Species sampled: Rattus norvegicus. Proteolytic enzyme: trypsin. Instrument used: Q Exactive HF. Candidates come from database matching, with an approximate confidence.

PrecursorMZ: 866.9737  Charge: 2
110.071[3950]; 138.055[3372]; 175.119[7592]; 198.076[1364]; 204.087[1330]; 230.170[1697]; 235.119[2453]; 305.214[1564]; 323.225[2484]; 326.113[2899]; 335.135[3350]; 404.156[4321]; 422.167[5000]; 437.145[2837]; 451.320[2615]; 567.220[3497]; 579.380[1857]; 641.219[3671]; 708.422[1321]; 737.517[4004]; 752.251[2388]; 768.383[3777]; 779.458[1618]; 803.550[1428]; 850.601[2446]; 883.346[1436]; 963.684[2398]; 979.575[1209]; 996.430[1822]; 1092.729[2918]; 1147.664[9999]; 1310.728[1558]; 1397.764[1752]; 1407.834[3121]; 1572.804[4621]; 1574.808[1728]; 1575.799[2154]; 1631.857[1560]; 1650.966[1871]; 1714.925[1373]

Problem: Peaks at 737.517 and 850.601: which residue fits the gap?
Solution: Gap: 113.084 | Match: leucine or isoleucine (L/I) | Residue mass: 113.084

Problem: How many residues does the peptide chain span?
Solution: 9 residues.

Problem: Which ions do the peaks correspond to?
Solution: 175.119 y1 +R, 326.113 y2 +C[+47.9847], 641.219 y5 +GEE, 883.346 y7 +LE, 996.430 y8 +L, 737.517 b1 +[+304.2071]-K[+304.2071], 850.601 b2 +L, 963.684 b3 +L, 1092.729 b4 +E, 1407.834 b7 +GEE, 437.145 y3-H2O, 752.251 y6-H2O, 305.214 intact tag

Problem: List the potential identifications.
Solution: [+304.2071]-K[+304.2071]LLEGEEC[+47.9847]R
Assignment confidence: good
Close rivals: nothing close